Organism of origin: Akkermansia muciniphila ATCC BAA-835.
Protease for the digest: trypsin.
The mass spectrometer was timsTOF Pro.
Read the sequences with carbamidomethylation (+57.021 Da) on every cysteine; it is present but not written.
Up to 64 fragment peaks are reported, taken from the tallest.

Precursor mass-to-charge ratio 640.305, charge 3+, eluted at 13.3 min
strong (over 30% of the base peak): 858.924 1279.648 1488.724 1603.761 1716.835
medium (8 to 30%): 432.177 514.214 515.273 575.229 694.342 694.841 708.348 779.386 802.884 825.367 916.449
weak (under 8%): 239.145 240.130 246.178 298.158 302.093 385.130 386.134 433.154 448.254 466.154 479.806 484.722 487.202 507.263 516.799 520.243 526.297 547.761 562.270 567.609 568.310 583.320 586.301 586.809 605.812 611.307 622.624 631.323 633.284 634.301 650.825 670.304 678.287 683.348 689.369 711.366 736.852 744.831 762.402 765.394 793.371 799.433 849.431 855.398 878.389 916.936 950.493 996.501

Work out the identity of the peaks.
- 611.307: y5
- 708.348: y6 +P
- 779.386: y7 +A
- 916.449: y8 +H
- 515.273: y9^2+ +I
- 586.301: y11^2+ +AA
- 650.825: y12^2+ +E
- 694.342: y13^2+ +S
- 1488.724: y14 +T
- 1603.761: y15 +D
- 1716.835: y16 +I
- 858.924: y16^2+
- 793.371: y15-H2O^2+
- 514.214: b5-H2O
- 634.301: precursor-H2O^3+
- 433.154: DTSE internal
- 694.841: y13^2+ iso1

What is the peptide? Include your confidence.
1) SDIDTSEAAIHAPETYAK (prob. 0.99)

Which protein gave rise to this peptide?
DUF1015 domain-containing protein (Amuc_0704, B2UQ06), residues 50 to 67.

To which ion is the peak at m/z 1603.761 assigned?
Ion y15 is the peak at m/z 1603.761: the last 15 residues (DTSEAAIHAPETYAK), charge 1+.

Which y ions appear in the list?
y5, y6, y7, y8, y9, y11, y12, y13, y14, y15 and y16.

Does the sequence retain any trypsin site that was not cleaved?
Count: 0.